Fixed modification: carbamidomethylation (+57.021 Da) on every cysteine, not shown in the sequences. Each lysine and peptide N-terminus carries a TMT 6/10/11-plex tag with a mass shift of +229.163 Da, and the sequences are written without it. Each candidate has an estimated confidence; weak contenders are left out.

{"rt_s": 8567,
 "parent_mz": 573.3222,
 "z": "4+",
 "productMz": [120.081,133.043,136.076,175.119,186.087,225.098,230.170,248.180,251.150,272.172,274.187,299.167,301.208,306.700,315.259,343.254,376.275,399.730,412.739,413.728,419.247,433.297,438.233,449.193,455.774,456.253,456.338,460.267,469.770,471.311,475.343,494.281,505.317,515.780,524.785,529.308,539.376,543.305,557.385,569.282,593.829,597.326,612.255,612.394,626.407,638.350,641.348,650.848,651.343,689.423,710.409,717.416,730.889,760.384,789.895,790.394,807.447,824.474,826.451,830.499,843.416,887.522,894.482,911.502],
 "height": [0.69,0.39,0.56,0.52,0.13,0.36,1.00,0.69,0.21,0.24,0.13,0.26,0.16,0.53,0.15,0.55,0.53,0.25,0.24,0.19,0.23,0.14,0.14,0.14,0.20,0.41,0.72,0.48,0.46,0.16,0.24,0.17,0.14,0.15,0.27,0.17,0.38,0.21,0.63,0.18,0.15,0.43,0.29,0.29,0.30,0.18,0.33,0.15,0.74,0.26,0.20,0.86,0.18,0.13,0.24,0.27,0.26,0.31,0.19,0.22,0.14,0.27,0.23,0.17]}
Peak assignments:
- 175.119: y1
- 272.172: y2
- 612.394: y5
- 306.700: y5^2
- 824.474: y7
- 412.739: y7^2
- 911.502: y8
- 456.253: y8^2
- 524.785: y9^2
- 638.350: y11^2
- 730.889: y13^2
- 343.254: b1
- 456.338: b2
- 557.385: b3
- 717.416: b4
- 830.499: b5
- 887.522: b6
- 807.447: y7-NH3
- 894.482: y8-NH3
- 515.780: y9-H2O^2
- 539.376: b3-H2O
- 315.259: a1
- 689.423: a4
- 133.043: imm(C(cam))
- 230.170: intact tag
Best hit: LLTCLGQNLHSPDLARPR (prob. 0.99)
PTMs: only the fixed ones
Calculated monoisotopic mass: 2289.2579 Da
Bond coverage: 13 of 17
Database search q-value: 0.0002
Residues whose order the peaks leave open: N8-L9, P12-D13, L14-R16

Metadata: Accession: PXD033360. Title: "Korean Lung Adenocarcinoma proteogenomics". Origin (species): Homo sapiens. The sample: material: lung tissue; clinical group: never-smoker lung adenocarcinoma without EGFR or ALK alteration; extract: tryptic peptides, high-pH reversed-phase fraction, global proteome; fraction: 24. Digestion: trypsin. Which instrument and fragmentation? Q Exactive and HCD.